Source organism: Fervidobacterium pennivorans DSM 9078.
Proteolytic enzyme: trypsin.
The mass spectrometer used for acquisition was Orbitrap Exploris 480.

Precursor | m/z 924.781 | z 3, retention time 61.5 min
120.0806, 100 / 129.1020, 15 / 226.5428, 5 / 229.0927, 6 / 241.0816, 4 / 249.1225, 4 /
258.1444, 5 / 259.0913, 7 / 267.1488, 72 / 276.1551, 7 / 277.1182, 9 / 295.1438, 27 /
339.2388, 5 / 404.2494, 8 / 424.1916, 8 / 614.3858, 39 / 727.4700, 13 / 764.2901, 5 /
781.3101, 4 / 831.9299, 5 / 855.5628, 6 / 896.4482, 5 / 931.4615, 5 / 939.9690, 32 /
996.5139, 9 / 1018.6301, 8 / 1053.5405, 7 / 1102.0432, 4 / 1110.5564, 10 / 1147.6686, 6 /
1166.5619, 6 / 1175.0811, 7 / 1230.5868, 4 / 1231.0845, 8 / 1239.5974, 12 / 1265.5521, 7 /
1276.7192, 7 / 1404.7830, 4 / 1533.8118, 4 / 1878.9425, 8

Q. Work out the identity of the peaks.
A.
  276.1551 y2
  404.2494 y3
  614.3858 y5
  727.4700 y6
  855.5628 y7
  1018.6301 y8
  1147.6686 y9
  1276.7192 y10
  1404.7830 y11
  1533.8118 y12
  831.9299 y13 2+
  896.4482 y14 2+
  1878.9425 y15
  939.9690 y15 2+
  996.5139 y16 2+
  1053.5405 y17 2+
  1110.5564 y18 2+
  1175.0811 y19 2+
  1239.5974 y20 2+
  295.1438 b2
  424.1916 b3
  781.3101 b6
  129.1020 y1-H2O
  258.1444 y2-H2O
  931.4615 y15-NH3 2+
  1102.0432 y18-NH3 2+
  1166.5619 y19-NH3 2+
  1230.5868 y20-H2O 2+
  1231.0845 y20-NH3 2+
  764.2901 b6-NH3
  267.1488 a2
  229.0927 internal NN
  241.0816 internal EE-H2O
  249.1225 internal FE-CO
  259.0913 internal EE
  277.1182 internal FE
  339.2388 internal KLP
  120.0806 immonium F

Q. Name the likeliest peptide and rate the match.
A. FFEENNISEEEQEEYKLPLKEK (99%)